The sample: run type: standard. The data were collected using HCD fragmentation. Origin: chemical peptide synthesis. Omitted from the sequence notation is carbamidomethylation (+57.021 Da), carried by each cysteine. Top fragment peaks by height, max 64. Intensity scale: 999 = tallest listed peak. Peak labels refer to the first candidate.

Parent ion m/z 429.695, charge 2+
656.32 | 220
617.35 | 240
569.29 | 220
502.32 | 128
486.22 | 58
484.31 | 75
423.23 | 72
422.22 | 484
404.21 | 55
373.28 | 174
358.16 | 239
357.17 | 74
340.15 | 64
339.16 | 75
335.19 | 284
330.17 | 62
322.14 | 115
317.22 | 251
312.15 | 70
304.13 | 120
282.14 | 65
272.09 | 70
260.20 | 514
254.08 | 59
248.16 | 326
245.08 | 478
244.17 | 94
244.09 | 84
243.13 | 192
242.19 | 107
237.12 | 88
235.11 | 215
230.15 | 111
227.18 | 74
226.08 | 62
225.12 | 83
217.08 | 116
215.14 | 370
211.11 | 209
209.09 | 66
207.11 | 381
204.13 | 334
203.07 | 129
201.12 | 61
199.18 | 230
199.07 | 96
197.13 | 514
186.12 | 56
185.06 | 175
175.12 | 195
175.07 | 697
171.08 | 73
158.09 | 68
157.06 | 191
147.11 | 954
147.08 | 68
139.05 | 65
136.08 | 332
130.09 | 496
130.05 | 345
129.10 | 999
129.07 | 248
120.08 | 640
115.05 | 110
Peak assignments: y1+ +K = 147.11; y2+ +T = 248.16; y3+ +S = 335.19; y4+ +S = 422.22; y5+ +F = 569.29; y6+ +S = 656.32; b2+ +DS = 203.07; y1-H2O+ = 129.10; y1-NH3+ = 130.09; y2-H2O+ = 230.15; y4-H2O+ = 404.21; b2-H2O+ = 185.06; b3-H2O+ = 272.09; a2+ = 175.07; SSF-H2O internal = 304.13; SSF internal = 322.14; imm. F = 120.08
Peptide: DSSFSSTK
Estimated confidence: 99%
Also possible: none in contention
Modified residues: none
Intensity explained: 44%
Bond coverage: 6 of 7
Residues whose order the peaks leave open: D1-S2